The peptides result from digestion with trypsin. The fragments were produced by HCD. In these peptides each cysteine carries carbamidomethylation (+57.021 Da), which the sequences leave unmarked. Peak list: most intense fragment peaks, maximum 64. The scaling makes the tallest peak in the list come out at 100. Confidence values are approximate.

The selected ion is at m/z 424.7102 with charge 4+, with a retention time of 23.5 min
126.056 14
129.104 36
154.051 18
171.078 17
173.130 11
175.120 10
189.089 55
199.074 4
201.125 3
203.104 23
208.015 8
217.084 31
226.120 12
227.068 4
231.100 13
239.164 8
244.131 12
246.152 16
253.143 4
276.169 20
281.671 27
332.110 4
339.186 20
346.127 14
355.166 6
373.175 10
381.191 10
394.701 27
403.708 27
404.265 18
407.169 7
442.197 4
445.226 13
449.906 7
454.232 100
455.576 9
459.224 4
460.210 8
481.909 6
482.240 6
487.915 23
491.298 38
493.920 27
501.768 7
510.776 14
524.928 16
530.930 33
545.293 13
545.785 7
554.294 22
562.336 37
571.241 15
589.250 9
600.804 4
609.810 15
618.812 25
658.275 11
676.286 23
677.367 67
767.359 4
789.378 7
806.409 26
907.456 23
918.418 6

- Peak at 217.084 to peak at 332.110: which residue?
  The observed gap, 115.026, agrees with the residue mass of aspartate (D), 115.027.

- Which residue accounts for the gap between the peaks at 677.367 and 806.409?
  gap=129.042; residue=glutamate (E); residue mass=129.043

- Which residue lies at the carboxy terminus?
  R, that is, arginine.

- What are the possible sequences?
    SEDKESLTEDASKTR - very high, 99%

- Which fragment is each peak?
  454.232 = y8^2+, 677.367 = y6, 189.089 = a2, 491.298 = y4, 562.336 = y5, 217.084 = b2, 493.920 = y13^3+, 403.708 = y7^2+, 394.701 = y7-H2O^2+, 281.671 = y5^2+, 806.409 = y7, 618.812 = y11^2+, 676.286 = b6, 907.456 = y8, 203.104 = int TE-CO, 554.294 = y10^2+, 276.169 = y2, 339.186 = y6^2+, 404.265 = y3, 246.152 = y4^2+, 609.810 = y11-H2O^2+, 571.241 = b5-H2O, 346.127 = int TED, 510.776 = y9^2+, 231.100 = int TE, 445.226 = y8-H2O^2+, 244.131 = int DK, 173.130 = int SL-CO, 658.275 = b6-H2O, 175.120 = y1, 373.175 = int EDK, 589.250 = b5, 455.576 = y12^3+, 460.210 = b4, 789.378 = b7, 501.768 = y9-H2O^2+, 355.166 = int EDK-H2O, 199.074 = b2-H2O, 332.110 = b3, 442.197 = b4-H2O, 201.125 = int SL

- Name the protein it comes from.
  Fanconi anemia group D2 protein (FANCD2, Q9BXW9), residues 10 to 24.